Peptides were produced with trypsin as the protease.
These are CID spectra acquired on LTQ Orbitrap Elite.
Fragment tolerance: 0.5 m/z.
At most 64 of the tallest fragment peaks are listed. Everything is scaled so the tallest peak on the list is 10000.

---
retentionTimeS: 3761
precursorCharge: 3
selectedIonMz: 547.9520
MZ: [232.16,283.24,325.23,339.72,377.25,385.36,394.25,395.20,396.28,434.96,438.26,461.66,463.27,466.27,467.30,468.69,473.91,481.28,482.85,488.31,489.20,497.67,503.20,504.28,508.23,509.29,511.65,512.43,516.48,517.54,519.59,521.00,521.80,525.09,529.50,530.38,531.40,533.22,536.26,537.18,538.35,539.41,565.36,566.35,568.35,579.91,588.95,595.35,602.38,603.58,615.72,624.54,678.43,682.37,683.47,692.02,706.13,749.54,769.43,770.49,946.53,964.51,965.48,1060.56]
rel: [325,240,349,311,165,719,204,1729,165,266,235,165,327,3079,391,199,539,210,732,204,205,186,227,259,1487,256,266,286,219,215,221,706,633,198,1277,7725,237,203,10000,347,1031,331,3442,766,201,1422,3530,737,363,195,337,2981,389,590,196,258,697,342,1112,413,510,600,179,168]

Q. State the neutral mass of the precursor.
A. M = (m/z − 1.00728) × 3 = 1640.834 Da.

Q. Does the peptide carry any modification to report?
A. Yes. On the peptide: oxidation on M4.

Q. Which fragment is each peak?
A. 232.16: y2; 395.20: y3; 466.27: y4; 565.36: y5; 678.43: y6; 521.00: y10^2+; 503.20: b4; 602.38: b5; 749.54: b6; 964.51: b9; 482.85: b9^2+; 588.95: b11^2+; 624.54: b12^2+; 530.38: b10-H2O^2+; 579.91: b11-H2O^2+; 396.28: y3 iso1; 467.30: y4 iso1; 566.35: y5 iso1; 965.48: b9 iso1

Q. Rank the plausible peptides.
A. QINM[+15.9949]VFGGTLVAYGR (prob. 99%)

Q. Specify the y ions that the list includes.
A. y2, y3, y4, y5, y6 and y10.